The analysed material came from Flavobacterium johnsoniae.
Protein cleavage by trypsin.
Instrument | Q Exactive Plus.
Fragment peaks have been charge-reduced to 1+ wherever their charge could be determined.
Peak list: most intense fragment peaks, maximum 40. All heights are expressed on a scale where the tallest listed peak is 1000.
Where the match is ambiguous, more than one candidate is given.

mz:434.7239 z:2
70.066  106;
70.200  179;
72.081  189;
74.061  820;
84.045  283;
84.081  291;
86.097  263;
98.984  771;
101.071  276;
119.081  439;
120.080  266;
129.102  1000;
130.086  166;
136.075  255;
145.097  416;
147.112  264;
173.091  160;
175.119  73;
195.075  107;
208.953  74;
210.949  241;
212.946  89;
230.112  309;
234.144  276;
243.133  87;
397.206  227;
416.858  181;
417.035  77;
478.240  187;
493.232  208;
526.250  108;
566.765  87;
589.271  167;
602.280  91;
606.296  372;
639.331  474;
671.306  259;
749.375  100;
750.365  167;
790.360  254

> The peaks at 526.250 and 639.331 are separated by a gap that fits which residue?
Here the gap is 113.081, a match for leucine or isoleucine (L/I) with its residue mass of 113.084.

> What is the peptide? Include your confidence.
TQLEYSK
Chance of being right: 99%

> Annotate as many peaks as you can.
147.112: y1
234.144: y2
397.206: y3
526.250: y4
639.331: y5
230.112: b2
129.102: y1-H2O
130.086: y1-NH3
749.375: y6-H2O
750.365: y6-NH3
74.061: a1
84.045: E-H2O immonium
84.081: K-NH3 immonium
86.097: L/I immonium
101.071: Q immonium
136.075: Y immonium

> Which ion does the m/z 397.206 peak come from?
That peak, m/z 397.206, is y3: the last 3 residues (YSK), charge 1+.